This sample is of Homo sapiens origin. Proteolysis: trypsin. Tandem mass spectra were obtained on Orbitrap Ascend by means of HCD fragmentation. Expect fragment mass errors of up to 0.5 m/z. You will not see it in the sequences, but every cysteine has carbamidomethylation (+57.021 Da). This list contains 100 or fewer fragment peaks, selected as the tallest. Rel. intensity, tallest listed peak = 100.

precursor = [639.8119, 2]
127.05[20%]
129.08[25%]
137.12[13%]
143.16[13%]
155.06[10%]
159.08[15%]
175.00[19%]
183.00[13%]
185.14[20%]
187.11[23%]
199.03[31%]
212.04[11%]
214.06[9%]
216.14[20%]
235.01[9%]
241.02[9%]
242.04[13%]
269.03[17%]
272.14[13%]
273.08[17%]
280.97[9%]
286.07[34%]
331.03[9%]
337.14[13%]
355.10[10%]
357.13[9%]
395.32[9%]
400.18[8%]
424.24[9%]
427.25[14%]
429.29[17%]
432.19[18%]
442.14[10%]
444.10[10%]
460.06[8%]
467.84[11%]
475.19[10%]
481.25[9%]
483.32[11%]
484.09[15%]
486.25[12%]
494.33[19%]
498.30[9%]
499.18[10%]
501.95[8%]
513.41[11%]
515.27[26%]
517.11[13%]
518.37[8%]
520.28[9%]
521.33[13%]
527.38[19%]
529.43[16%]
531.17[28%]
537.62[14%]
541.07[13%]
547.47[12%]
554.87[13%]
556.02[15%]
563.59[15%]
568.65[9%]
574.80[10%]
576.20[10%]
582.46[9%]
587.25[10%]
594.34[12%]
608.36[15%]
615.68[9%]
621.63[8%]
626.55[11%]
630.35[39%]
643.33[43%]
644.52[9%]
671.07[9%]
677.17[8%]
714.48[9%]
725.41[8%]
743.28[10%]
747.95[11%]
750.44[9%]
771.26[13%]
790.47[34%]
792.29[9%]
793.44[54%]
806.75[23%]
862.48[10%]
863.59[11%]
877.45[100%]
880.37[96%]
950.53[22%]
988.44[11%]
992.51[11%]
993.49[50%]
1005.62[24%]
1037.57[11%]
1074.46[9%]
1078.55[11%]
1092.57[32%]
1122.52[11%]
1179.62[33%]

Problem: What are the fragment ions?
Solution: y1 +R(+10) = 185.14; y3 +IE = 427.25; y5 +SE = 643.33; y6 +F = 790.47; y7 +S = 877.45; y8 +Q = 1005.62; y9 +S = 1092.57; y10 +S = 1179.62; b2 +VS = 187.11; y8-NH3 = 988.44; a2 = 159.08; precursor-H2O++ = 630.35; y5 isotope = 644.52

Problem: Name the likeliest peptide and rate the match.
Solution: VSSQSFSEIER(+10) [99%]

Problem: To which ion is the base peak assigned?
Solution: The peak at m/z 877.45 comes from y7, that is, the last 7 residues (SFSEIER), charge 1+.